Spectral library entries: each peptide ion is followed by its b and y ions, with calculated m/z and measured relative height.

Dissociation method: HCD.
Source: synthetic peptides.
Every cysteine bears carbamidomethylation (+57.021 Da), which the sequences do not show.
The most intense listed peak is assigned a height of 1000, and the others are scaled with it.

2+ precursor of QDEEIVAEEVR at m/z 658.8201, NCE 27
175.1190|50 "y1"
244.0928|140 "b2"
274.1874|120 "y2"
373.1354|100 "b3"
403.2299|100 "y3"
502.1780|170 "b4"
532.2725|220 "y4"
603.3097|840 "y5"
615.2620|60 "b5"
702.3781|1000 "y6"
714.3304|20 "b6"
815.4622|430 "y7"
944.5048|250 "y8"
1073.5474|290 "y9"
1188.5742|120 "y10"

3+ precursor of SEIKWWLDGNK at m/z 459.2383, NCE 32
147.1128|200 "y1"
217.0819|650 "b2"
261.1557|140 "y2"
273.6477|20 "y5^2"
318.1772|670 "y3"
330.1660|60 "b3"
433.2041|1000 "y4"
458.2609|70 "b4"
523.7745|340 "y8^2"
546.2882|680 "y5"
580.3166|120 "y9^2"
644.3402|150 "b5"
732.3675|460 "y6"
830.4196|130 "b6"
918.4468|850 "y7"
1046.5417|80 "y8"

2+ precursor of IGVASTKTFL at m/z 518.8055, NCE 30
132.1019|170 "y1"
171.1128|680 "b2"
270.1812|480 "b3"
279.1703|90 "y2"
341.2183|130 "b4"
428.2504|30 "b5"
433.7527|50 "y8^2"
508.3130|160 "y4"
609.3607|190 "y5"
657.3930|30 "b7"
696.3926|730 "y6"
758.4407|130 "b8"
767.4298|1000 "y7"
866.4982|170 "y8"
905.5091|170 "b9"
923.5197|680 "y9"

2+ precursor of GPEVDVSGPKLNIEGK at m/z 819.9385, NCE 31
147.1128|100 "y1"
155.0815|250 "b2"
204.1343|590 "y2"
284.1241|720 "b3"
333.1768|270 "y3"
383.1925|230 "b4"
446.2609|120 "y4"
498.2195|370 "b5"
521.7982|50 "y10^2"
560.3038|160 "y5"
571.3324|160 "y11^2"
597.2878|220 "b6"
628.8459|170 "y12^2"
673.3879|110 "y6"
678.3801|460 "y13^2"
684.3199|120 "b7"
718.3750|30 "b14^2"
741.3414|60 "b8"
742.9014|60 "y14^2"
746.8857|20 "b15^2"
791.4278|100 "y15^2"
898.5356|290 "y8"
955.5571|540 "y9"
966.4891|30 "b10"
1042.5891|1000 "y10"
1079.5731|80 "b11"
1141.6576|340 "y11"
1193.6161|120 "b12"
1256.6844|580 "y12"
1306.7002|170 "b13"
1355.7529|130 "y13"
1435.7427|260 "b14"
1484.7955|60 "y14"
1492.7642|50 "b15"

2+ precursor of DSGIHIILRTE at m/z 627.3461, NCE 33
148.0604|50 "y1"
203.0663|40 "b2"
249.1081|50 "y2"
260.0877|140 "b3"
373.1718|50 "b4"
405.2092|140 "y3"
441.2638|1000 "y7^2"
497.8058|50 "y8^2"
503.2956|90 "b9^2"
510.2307|420 "b5"
518.2933|270 "y4"
526.3166|100 "y9^2"
553.8195|30 "b10^2"
569.8326|280 "y10^2"
623.3148|170 "b6"
631.3774|960 "y5"
736.3988|60 "b7"
744.4614|830 "y6"
849.4828|20 "b8"
881.5203|630 "y7"
994.6044|10 "y8"
1051.6259|30 "y9"

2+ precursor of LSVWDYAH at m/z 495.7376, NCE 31
156.0768|630 "y1"
201.1234|460 "b2"
227.1139|300 "y2"
300.1918|20 "b3"
346.1454|60 "y5^2"
390.1772|280 "y3"
395.6796|100 "y6^2"
486.2711|20 "b4"
505.2041|540 "y4"
691.2834|1000 "y5"
790.3519|390 "y6"
877.3839|460 "y7"

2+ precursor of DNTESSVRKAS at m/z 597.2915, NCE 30
106.0499|10 "y1"
177.0870|60 "y2"
230.0771|570 "b2"
305.1819|80 "y3"
331.1248|320 "b3"
367.7114|70 "y7^2"
432.2327|80 "y8^2"
460.1674|70 "b4"
461.2831|160 "y4"
482.7565|580 "y9^2"
509.2516|50 "b9^2"
539.7780|510 "y10^2"
544.7702|570 "b10^2"
547.1995|20 "b5"
560.3515|120 "y5"
647.3835|310 "y6"
734.4155|1000 "y7"
863.4581|570 "y8"
889.4010|80 "b8"
964.5058|330 "y9"
1017.4960|60 "b9"

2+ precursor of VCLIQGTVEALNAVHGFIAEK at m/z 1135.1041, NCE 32
147.1128|80 "y1"
260.1064|770 "b2"
276.1554|40 "y2"
347.1925|170 "y3"
373.1904|1000 "b3"
460.2766|110 "y4"
486.2745|210 "b4"
543.2905|30 "y10^2"
607.3450|40 "y5"
614.3331|80 "b5"
664.3665|230 "y6"
772.4022|50 "b7"
801.4254|370 "y7"
803.4245|20 "b15^2"
892.4705|50 "y17^2"
900.4938|110 "y8"
949.0125|40 "y18^2"
971.5309|160 "y9"
1005.5546|30 "y19^2"
1071.5503|20 "b10"
1085.5739|210 "y10"
1198.6578|130 "y11"
1269.6949|200 "y12"
1298.6772|30 "b12"
1398.7375|280 "y13"
1497.8060|160 "y14"
1598.8536|60 "y15"
1655.8751|290 "y16"
1783.9337|130 "y17"
1809.9316|30 "b17"
1897.0178|50 "y18"

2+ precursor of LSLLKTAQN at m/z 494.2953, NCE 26
133.0608|570 "y1"
201.1234|830 "b2"
261.1194|100 "y2"
314.2074|250 "b3"
332.1565|20 "y3"
394.2372|150 "y7^2"
427.2915|80 "b4"
428.2686|10 "b8^2"
433.2041|80 "y4"
437.7533|30 "y8^2"
555.3865|30 "b5"
561.2991|660 "y5"
656.4341|80 "b6"
674.3832|880 "y6"
727.4713|100 "b7"
787.4672|1000 "y7"
855.5298|300 "b8"
874.4993|770 "y8"

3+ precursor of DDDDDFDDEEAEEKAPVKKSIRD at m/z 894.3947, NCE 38
231.0612|860 "b2"
290.1459|60 "y2"
346.0881|510 "b3"
373.7296|30 "y6^2"
403.2299|50 "y3"
461.1151|150 "b4"
471.7902|110 "y8^2"
490.2620|270 "y4"
507.3087|80 "y9^2"
571.3562|40 "y10^2"
576.1420|90 "b5"
618.3569|280 "y5"
635.8775|70 "y11^2"
700.3988|40 "y12^2"
723.2104|20 "b6"
735.9174|90 "y13^2"
746.4519|220 "y6"
800.4387|70 "y14^2"
845.5203|60 "y7"
864.9600|90 "y15^2"
922.4734|120 "y16^2"
942.5731|1000 "y8"
979.9869|110 "y17^2"
1013.6102|470 "y9"
1053.5211|80 "y18^2"
1111.0345|30 "y19^2"
1141.7052|200 "y10"
1168.5481|30 "y20^2"
1270.7478|130 "y11"
1283.5750|50 "y22^2"
1399.7904|90 "y12"
1470.8275|60 "y13"
1599.8701|30 "y14"

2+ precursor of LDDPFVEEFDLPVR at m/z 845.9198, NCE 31
175.1190|120 "y1"
229.1183|90 "b2"
344.1452|200 "b3"
371.2401|400 "y3"
441.1980|90 "b4"
484.3242|460 "y4"
588.2664|160 "b5"
599.3511|170 "y5"
674.3508|380 "y11^2"
687.3348|140 "b6"
731.8643|20 "y12^2"
746.4196|310 "y6"
816.3774|30 "b7"
875.4622|400 "y7"
945.4200|30 "b8"
1004.5048|1000 "y8"
1103.5731|550 "y9"
1250.6416|240 "y10"
1347.6943|220 "y11"
1462.7213|40 "y12"

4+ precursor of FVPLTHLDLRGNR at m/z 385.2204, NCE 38
175.1190|160 "y1"
247.1441|50 "b2"
289.1619|10 "y2"
308.1879|1000 "y5^2"
327.5177|40 "y8^3"
346.1833|170 "y3"
361.2002|20 "y9^3"
365.7014|70 "y6^2"
422.2434|100 "y7^2"
490.7729|190 "y8^2"
541.2967|340 "y9^2"
597.8387|190 "y10^2"
615.3685|80 "y5"
730.3954|30 "y6"
843.4796|40 "y7"